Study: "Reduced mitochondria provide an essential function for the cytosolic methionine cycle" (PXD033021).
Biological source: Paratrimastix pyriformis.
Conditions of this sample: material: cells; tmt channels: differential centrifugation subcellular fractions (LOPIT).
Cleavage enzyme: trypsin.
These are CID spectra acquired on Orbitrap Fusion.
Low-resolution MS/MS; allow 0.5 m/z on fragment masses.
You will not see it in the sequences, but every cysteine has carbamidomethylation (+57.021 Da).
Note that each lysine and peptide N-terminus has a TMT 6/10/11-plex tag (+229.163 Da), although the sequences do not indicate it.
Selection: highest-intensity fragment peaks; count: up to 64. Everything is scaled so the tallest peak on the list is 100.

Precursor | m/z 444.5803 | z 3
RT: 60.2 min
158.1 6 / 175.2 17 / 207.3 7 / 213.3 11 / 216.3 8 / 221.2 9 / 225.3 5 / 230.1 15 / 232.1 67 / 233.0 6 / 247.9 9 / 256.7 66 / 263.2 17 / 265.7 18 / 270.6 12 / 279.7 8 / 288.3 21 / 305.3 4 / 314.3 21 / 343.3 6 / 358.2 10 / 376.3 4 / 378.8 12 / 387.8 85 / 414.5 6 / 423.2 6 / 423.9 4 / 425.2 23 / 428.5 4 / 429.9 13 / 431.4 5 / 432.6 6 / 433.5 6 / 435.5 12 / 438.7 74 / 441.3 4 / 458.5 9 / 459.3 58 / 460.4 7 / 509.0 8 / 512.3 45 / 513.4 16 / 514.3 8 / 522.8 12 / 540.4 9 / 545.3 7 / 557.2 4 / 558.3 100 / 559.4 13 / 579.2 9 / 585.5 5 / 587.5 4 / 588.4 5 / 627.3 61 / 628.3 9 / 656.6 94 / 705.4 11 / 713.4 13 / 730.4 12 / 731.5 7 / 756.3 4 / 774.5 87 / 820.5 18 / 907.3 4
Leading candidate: QTVFDSHLR - 0.99
Calculated mass: 1330.7196 Da
Intensity explained: 65%
Source protein: non-specific serine/threonine protein kinase (PAPYR_1119, A0ABQ8UTM3)
Protein positions: 891-899
Residues the ladder does not order: none
What each peak is: 175.2 y1, 288.3 y2, 425.2 y3, 213.3 y3²⁺, 512.3 y4, 256.7 y4²⁺, 627.3 y5, 314.3 y5²⁺, 774.5 y6, 387.8 y6²⁺, 358.2 b1, 459.3 b2, 558.3 b3, 705.4 b4, 820.5 b5, 522.8 b7²⁺, 158.1 y1-NH3, 247.9 y4-H2O²⁺, 378.8 y6-H2O²⁺, 441.3 b2-H2O, 540.4 b3-H2O, 431.4 a2, 438.7 parent-H2O³⁺, 460.4 b2 iso1, 513.4 y4 iso1, 559.4 b3 iso1, 628.3 y5 iso1